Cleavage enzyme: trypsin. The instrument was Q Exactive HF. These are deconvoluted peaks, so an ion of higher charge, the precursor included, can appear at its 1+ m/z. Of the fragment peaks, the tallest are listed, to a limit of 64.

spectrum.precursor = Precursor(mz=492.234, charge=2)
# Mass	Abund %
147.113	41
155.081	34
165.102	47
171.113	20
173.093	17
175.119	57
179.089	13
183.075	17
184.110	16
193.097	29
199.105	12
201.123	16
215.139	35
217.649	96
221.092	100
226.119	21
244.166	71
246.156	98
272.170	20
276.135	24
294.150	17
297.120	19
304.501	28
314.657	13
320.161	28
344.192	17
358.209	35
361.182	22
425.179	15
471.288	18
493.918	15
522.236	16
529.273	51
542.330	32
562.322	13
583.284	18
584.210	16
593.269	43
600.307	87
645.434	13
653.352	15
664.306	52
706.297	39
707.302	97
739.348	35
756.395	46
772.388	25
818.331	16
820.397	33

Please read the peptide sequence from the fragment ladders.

For precursor m/z 492.234 and charge 2+: neutral mass 982.453 Da.

Take water plus a proton (19.018) as the start and read the y series from the C-terminus:
y1 147.113: +128.095 = K
y2 294.150: +147.037 = M(+15.99)
y4 522.236: +228.086 = a mass that would fit M + P, or N + N
y5 593.269: +71.033 = A
y6 664.306: +71.037 = A
y? 820.397: +156.091 = a mass that would fit R, or G + V
Mass difference, last y ion to MH+: 163.06 = Y

Starting from a proton (1.007), the b series reads from the N-terminus:
b2 221.092: +220.085 = a mass that would fit G + Y
b3 320.161: +99.069 = V

From b 221.092, y 820.397 and the neutral mass: 57.02 = G

These singly charged ions give only part of the sequence: YGVAA[228.086]M(+15.99)K.

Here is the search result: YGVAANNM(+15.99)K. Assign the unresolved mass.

228.086 = NN (calculated 228.086)
Total: 982.454 Da calculated, 982.453 Da from the precursor.

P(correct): 0.99
Fragment annotation:
m/z 147.11: y1
m/z 193.10: a2
m/z 221.09: b2
m/z 276.14: y2-H2O
m/z 294.15: y2
m/z 320.16: b3
m/z 344.19: y3-CH4SO
m/z 522.24: y4
m/z 529.27: y5-CH4SO
m/z 593.27: y5
m/z 600.31: y6-CH4SO
m/z 664.31: y6
m/z 756.40: y8-CH4SO
m/z 820.40: y8